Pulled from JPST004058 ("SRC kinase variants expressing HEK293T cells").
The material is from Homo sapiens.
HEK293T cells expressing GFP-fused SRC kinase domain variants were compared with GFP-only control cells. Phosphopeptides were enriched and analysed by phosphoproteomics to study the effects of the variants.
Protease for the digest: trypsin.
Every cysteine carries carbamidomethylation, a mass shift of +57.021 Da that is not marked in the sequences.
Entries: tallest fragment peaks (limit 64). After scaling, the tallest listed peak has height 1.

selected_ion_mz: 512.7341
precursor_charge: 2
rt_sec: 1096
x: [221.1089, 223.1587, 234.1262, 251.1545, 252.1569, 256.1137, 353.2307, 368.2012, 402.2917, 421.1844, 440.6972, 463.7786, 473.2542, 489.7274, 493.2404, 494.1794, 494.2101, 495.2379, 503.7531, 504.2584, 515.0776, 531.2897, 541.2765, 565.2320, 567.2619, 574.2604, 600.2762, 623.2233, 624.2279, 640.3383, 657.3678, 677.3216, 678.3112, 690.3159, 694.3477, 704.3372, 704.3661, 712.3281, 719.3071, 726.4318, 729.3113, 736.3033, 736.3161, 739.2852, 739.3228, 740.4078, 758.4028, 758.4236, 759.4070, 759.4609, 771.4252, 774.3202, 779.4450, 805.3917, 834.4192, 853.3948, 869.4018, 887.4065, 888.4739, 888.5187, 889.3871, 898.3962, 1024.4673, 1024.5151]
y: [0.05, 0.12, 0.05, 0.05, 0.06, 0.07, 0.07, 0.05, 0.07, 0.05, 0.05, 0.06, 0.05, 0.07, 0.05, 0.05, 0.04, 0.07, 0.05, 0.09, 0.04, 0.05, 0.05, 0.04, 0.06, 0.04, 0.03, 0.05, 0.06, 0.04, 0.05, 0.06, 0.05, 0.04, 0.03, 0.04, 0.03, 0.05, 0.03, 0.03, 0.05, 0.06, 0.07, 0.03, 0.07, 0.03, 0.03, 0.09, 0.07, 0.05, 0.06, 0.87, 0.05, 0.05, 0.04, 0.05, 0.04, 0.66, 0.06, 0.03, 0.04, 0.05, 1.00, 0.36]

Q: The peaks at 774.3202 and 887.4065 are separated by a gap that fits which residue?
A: The step is 113.0863; leucine or isoleucine (L/I) has residue mass 113.0841 and matches it.

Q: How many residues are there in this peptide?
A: 7 residues.

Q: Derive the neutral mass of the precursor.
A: 1023.454 Da. Working: subtract the proton mass 1.00728 from the m/z, then multiply by 2.

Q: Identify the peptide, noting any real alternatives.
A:
1. HLY[+79.9663]ELNR, 0.99

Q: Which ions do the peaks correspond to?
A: a2 at 223.1587; b2 at 251.1545; b3 at 494.1794; y4 at 531.2897; b4 at 623.2233; b5 at 736.3033; y5 at 774.3202; y6-H2O at 869.4018; y6 at 887.4065; parent at 1024.4673

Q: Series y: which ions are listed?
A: y4, y5 and y6.

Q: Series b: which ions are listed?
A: b2, b3, b4 and b5.